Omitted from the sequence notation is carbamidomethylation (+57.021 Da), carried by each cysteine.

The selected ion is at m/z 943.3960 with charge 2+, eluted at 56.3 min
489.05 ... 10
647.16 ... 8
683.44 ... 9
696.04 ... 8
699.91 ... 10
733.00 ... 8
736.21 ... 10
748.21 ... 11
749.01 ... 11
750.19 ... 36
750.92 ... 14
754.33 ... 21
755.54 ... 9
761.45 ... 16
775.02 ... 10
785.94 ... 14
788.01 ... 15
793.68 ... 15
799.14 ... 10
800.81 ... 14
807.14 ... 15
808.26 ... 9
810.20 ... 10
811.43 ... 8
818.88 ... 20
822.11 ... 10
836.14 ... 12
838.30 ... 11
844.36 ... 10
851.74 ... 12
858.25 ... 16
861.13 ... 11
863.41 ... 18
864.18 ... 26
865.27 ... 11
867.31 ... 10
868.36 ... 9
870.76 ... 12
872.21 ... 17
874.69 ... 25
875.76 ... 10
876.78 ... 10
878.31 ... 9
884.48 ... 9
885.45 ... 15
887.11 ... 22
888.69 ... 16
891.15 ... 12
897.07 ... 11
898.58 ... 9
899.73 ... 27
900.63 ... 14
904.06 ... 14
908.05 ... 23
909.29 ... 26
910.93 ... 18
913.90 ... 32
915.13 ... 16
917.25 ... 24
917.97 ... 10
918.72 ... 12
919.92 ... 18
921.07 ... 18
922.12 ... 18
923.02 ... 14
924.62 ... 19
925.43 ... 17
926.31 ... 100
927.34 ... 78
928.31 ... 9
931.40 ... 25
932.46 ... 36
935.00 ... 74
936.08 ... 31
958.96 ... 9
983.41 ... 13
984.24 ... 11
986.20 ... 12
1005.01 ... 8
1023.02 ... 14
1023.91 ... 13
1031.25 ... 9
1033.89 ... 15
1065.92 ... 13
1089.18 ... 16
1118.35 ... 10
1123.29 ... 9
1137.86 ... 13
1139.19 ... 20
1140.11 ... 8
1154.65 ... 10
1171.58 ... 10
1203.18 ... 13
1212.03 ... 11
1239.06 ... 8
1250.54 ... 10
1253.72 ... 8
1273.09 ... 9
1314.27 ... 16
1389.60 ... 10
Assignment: CLSGDNTCDPASQWFK
Confidence: fairly confident
Error: +0.2 ppm
Bonds covered: 3 of 15
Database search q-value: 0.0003
Order not fixed by the main ion series: C1-N6, C8-D9, P10-K16
Peak assignments:
b6	647.16
b7	748.21
y7	863.41

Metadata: Enzymatic digestion was performed using trypsin. Fragmentation technique: CID. MS2 resolution: low (0.5 m/z tolerance).